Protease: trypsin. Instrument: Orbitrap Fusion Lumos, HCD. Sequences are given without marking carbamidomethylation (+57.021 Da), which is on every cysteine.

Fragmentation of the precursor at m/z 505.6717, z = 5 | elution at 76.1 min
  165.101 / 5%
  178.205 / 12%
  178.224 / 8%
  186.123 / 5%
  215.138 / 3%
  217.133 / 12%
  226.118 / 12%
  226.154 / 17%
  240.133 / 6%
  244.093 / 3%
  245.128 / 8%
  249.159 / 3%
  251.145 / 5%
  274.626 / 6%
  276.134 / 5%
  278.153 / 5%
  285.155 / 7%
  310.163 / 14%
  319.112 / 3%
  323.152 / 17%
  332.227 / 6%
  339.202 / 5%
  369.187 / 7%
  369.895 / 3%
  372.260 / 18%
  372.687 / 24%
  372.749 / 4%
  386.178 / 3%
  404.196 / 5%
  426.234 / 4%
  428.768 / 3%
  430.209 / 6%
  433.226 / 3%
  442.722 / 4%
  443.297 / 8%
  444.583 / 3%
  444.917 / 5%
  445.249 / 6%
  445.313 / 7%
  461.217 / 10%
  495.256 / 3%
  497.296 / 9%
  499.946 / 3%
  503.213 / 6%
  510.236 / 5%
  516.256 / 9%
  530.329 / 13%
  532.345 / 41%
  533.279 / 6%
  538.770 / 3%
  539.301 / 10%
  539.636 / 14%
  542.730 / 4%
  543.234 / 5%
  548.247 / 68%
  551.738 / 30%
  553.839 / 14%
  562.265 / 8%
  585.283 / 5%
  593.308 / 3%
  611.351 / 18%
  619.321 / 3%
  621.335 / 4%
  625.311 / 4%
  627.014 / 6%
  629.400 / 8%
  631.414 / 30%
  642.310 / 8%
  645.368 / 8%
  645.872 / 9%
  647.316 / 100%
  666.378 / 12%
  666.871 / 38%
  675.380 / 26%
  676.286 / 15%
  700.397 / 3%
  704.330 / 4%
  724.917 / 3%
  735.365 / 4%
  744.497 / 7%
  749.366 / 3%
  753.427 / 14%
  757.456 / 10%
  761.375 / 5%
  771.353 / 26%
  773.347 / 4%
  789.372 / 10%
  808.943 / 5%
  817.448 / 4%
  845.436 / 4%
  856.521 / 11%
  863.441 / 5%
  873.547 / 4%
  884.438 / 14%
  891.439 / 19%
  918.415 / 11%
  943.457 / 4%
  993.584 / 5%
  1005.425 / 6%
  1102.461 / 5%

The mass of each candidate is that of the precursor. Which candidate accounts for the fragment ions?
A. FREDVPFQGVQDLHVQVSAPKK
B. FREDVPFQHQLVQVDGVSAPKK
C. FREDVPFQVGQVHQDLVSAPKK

A, FREDVPFQGVQDLHVQVSAPKK. How many b and y ions does each candidate match? 21 for A, 12 for B and 14 for C.

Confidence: high, 99%
Peak assignments: internal PF-CO (217.133), internal PK (226.154), internal QD (244.093), internal PF (245.128), b4 2+ (274.626), internal FQ (276.134), internal QGV (285.155), y3 (372.260), b6 2+ (372.687), y8 2+ (428.768), internal PFQG (430.209), y4 (443.297), y9 2+ (497.296), y5 (530.329), b4 (548.247), y10 2+ (553.839), y11 2+ (611.351), a5 (619.321), y6 (629.400), b5 (647.316), y12-H2O 2+ (666.378), y12-NH3 2+ (666.871), y12 2+ (675.380), y13 2+ (724.917), y14 2+ (753.427), y7 (757.456), y15-NH3 2+ (808.943), y15 2+ (817.448), y8 (856.521), a7 (863.441), b15 2+ (884.438), b7 (891.439), y9 (993.584)